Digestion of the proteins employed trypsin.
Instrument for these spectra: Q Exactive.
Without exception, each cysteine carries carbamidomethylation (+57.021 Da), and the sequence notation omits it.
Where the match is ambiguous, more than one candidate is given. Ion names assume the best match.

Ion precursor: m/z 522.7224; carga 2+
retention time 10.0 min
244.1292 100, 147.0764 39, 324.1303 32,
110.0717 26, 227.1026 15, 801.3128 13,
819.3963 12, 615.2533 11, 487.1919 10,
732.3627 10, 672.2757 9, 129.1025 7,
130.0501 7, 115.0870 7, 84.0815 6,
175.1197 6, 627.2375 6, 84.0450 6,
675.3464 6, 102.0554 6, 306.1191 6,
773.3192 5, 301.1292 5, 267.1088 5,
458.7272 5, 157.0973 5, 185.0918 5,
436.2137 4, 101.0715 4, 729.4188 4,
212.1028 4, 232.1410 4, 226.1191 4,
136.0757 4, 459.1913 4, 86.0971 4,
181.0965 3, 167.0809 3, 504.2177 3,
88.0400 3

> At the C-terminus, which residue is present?
Q, glutamine.

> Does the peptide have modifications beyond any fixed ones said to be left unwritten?
No.

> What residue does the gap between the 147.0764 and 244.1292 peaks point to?
Gap: 97.0528 | Match: proline (P) | Residue mass: 97.0528

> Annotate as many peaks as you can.
84.0450 = E-H2O immonium, 88.0400 = a1, 101.0715 = Q immonium, 102.0554 = E immonium, 110.0717 = H immonium, 130.0501 = y1-NH3, 136.0757 = Y immonium, 147.0764 = y1, 226.1191 = y2-H2O, 227.1026 = y2-NH3, 244.1292 = y2, 301.1292 = HY internal, 306.1191 = b3-H2O, 324.1303 = b3, 487.1919 = b4, 615.2533 = b5, 672.2757 = b6, 773.3192 = a7, 801.3128 = b7

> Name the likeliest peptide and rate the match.
DAHYQGEPQ
Certainty: near certain
Also possible: none close

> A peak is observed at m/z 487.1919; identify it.
For m/z 487.1919, the assignment is b4: the first 4 residues (DAHY), charge 1+.